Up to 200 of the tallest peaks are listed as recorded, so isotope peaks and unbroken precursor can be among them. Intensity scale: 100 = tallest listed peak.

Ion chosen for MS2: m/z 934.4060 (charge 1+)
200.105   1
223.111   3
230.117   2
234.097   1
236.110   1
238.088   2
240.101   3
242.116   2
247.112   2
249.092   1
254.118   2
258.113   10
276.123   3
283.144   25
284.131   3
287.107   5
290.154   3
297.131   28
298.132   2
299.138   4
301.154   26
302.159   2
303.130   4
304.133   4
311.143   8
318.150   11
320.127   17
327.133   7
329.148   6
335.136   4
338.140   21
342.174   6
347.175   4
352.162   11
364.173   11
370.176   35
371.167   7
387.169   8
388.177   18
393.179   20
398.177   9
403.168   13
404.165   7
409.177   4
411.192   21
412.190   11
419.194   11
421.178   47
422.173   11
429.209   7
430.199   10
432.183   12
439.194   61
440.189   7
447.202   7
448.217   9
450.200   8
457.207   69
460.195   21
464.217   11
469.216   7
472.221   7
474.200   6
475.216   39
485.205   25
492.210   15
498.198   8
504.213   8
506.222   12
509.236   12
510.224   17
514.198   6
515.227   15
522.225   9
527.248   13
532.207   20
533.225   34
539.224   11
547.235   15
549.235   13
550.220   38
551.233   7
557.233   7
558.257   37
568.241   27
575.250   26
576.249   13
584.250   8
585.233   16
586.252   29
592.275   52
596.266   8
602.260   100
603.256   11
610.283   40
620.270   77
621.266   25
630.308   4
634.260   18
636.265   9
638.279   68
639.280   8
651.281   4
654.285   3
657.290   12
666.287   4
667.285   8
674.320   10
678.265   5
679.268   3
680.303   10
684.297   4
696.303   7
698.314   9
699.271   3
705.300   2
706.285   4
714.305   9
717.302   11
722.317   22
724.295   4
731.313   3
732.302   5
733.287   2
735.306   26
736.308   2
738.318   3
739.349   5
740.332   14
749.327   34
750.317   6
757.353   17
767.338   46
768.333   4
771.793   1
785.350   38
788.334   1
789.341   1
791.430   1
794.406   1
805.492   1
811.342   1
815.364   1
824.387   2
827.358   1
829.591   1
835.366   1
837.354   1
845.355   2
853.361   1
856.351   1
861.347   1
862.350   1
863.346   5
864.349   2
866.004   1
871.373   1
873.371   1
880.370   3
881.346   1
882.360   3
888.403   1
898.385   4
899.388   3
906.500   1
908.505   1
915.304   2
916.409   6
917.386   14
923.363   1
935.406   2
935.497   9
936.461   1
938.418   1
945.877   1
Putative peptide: AQTSSYFM
Est. probability: 0.99
Monoisotopic mass: 933.3902 Da | Explained intensity: 37% | Bond coverage: 7 of 7 | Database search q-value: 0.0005 | From protein: Lithostathine-1-alpha (REG1A, P05451) | Position in protein: 2-9 | Species: Homo sapiens | Stretches of unproven order: none
Annotation:
200.11	b2
258.11	internal TSS-H2O
276.12	internal TSS
297.13	y2
298.13	y2 isotope
301.15	b3
302.16	b3 isotope
320.13	internal SSY-H2O
338.14	internal SSY
370.18	b4-H2O
371.17	b4-NH3
388.18	b4
398.18	internal SYF
457.21	b5-H2O
460.20	y3
475.22	b5
485.21	internal SSYF
547.24	y4
610.28	a6
620.27	b6-H2O
621.27	b6-H2O isotope
634.26	y5
638.28	b6
639.28	b6 isotope
717.30	y6-H2O
735.31	y6
736.31	y6 isotope
757.35	a7
767.34	b7-H2O
768.33	b7-H2O isotope
785.35	b7
845.36	y7-H2O
863.35	y7
864.35	y7 isotope
916.41	precursor-H2O
917.39	precursor-NH3

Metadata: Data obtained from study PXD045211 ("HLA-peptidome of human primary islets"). The sample was obtained from Homo sapiens. No protease digestion was performed before the peptides were measured. Mass spectrometer: timsTOF SCP.